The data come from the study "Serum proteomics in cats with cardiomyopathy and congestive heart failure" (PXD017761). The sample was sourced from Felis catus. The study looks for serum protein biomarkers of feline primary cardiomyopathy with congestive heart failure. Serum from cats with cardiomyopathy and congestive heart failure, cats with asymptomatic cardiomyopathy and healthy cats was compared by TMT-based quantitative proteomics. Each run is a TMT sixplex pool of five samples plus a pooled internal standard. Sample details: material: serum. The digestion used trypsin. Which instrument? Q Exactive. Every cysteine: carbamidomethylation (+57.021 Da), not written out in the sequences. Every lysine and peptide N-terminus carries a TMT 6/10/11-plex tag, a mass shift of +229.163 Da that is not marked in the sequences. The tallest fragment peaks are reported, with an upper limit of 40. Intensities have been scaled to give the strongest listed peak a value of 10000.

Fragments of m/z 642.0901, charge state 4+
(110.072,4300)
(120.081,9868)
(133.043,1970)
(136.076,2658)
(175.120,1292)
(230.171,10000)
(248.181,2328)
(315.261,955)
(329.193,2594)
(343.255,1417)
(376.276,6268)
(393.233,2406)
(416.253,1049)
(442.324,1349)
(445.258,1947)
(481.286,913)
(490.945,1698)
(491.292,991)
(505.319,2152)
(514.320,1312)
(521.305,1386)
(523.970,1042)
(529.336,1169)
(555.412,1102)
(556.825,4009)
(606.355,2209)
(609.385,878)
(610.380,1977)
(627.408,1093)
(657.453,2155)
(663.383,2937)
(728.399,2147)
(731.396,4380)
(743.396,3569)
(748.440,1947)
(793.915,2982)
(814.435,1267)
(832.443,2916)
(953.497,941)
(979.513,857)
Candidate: WLSDTFTCNVAHRPSSTK
How sure: 0.99
Formula: C107[13C]8H179N29[15N]2O33S; Calculated mass: 2564.3211 Da; Bonds covered: 12 of 17; From protein: IgG constant region (A0A291NHE9); Protein positions: 65-82; Measured neutral mass: 2564.331 Da
Interpreted peaks:
- 110.072: Imm-H
- 120.081: Imm-F
- 133.043: Imm-C(cam)
- 230.171: intact tag
- 376.276: y1
- 416.253: b1
- 521.305: y7^2
- 529.336: b2
- 556.825: y8^2
- 606.355: y9^2
- 663.383: y10^2
- 731.396: b4
- 743.396: y11^2
- 748.440: y5
- 793.915: y12^2
- 814.435: b5-H2O
- 832.443: b5
- 979.513: b6